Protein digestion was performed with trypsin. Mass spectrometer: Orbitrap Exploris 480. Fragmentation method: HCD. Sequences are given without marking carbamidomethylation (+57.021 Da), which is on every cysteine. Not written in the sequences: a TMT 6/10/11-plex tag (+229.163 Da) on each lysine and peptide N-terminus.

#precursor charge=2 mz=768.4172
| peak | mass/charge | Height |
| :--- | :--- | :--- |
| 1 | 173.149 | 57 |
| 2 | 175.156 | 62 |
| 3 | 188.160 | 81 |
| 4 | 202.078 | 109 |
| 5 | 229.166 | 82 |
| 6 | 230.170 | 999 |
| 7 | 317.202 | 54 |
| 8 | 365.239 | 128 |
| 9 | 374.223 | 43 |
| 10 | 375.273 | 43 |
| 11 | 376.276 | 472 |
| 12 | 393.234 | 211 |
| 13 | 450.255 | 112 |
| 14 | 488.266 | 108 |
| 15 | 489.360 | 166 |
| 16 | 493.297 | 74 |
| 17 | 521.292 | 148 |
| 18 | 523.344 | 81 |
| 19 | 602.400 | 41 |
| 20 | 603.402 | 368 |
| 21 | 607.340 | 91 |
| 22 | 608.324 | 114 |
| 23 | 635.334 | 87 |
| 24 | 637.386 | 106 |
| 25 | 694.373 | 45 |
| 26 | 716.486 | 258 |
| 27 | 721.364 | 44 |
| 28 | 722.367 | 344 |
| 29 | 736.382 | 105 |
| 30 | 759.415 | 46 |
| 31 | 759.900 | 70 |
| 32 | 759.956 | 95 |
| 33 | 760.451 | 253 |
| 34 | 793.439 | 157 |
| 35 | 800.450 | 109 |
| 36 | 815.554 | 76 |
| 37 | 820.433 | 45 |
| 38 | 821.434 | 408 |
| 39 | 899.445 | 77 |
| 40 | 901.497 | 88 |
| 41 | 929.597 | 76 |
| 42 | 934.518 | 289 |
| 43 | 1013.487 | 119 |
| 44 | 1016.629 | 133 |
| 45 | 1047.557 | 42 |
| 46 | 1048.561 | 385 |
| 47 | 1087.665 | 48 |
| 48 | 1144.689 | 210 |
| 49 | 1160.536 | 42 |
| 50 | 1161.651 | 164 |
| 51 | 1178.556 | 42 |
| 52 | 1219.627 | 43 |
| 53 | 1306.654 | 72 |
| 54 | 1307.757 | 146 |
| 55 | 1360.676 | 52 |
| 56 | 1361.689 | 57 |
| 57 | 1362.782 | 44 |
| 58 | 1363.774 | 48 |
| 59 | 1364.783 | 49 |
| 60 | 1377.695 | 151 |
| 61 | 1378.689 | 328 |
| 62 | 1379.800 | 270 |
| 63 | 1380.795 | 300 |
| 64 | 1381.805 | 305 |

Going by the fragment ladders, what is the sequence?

The precursor at m/z 768.4172 with charge 2+ has a neutral mass of 1534.820 Da.

y-ion series, C-terminus onward, starting at 19.018 (water plus a proton):
y1 376.276: +357.258 = K(+229.16)
y2 523.344: +147.068 = F
y3 637.386: +114.042 = N
y4 800.450: +163.064 = Y
y5 901.497: +101.047 = T
y6 1048.561: +147.064 = F
y8 1219.627: +171.066 = maybe G + N; order not shown
What is left from the last y ion to MH+: 316.20 = S with the terminal +229.16

The b series is read from the N-terminus and starts from a proton (1.007):
b1 317.202: +316.195 = S with the terminal +229.16
b2 374.223: +57.021 = G
b3 488.266: +114.043 = N
b4 635.334: +147.068 = F
b5 736.382: +101.048 = T
b6 899.445: +163.063 = Y
b7 1013.487: +114.042 = N
Whole peptide (MH+, less water) minus the last b ion: 504.33 = maybe F + K(+229.16); order not shown

This spectrum was matched to SGNFTYNFK, which has a computed mass of 1534.819 Da.

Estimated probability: 99%
What each peak is:
intact tag	230.17
b1+	317.20
b2+	374.22
y1+	376.28
b3+	488.27
y2+	523.34
a4+	607.34
b4+	635.33
y3+	637.39
b5+	736.38
parent-H2O++	759.42
parent-NH3++	759.90
y4+	800.45
b6+	899.45
y5+	901.50
b7+	1013.49
y6+	1048.56
y8+	1219.63
Further peaks fit a co-eluting peptide: YGASNVINIK, 2+, precursor 768.96. Ions: b2+ 450.26, y2+ 489.36, b3+ 521.29, y3+ 603.40, b4+ 608.32, y4+ 716.49, b5+ 722.37, y5+ 815.55, b6+ 821.43, y6+ 929.60, b7+ 934.52, y7+ 1016.63, y8+ 1087.67, y9+ 1144.69, b9+ 1161.65